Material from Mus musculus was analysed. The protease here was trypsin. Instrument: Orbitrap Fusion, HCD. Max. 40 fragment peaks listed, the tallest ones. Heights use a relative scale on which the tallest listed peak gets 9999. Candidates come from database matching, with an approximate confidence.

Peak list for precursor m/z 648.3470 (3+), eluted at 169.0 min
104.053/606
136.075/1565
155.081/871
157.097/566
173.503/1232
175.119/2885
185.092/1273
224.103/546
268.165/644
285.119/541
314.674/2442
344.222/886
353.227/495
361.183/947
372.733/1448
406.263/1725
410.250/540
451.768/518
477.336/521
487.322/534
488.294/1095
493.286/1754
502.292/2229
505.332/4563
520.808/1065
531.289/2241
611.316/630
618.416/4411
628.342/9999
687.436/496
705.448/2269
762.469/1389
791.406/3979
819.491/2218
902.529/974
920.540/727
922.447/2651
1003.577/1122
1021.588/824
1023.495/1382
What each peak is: 628.342 [y6]; 505.332 [b2]; 618.416 [b3]; 791.406 [y7]; 175.119 [y1]; 922.447 [y8]; 314.674 [y6²⁺]; 705.448 [b4]; 531.289 [y5]; 819.491 [b6]; 406.263 [b1]; 136.075 [imm. Y]; 762.469 [b5]; 1023.495 [y9]; 1003.577 [b8-H2O]; 902.529 [b7-H2O]; 361.183 [y3]; 155.081 [int. PG]; 1021.588 [b8]; 920.540 [b7]; 268.165 [int. PGI]; 611.316 [y6-NH3]; 104.053 [imm. M]; 487.322 [b2-H2O]; 477.336 [a2]; 687.436 [b4-H2O]
Sequences that fit:
#1 [TMTpro]-TVLSGGTTMYPGIADR (about even)
#2 [TMTpro]-TVLSGGTTMYPGLADR (about even)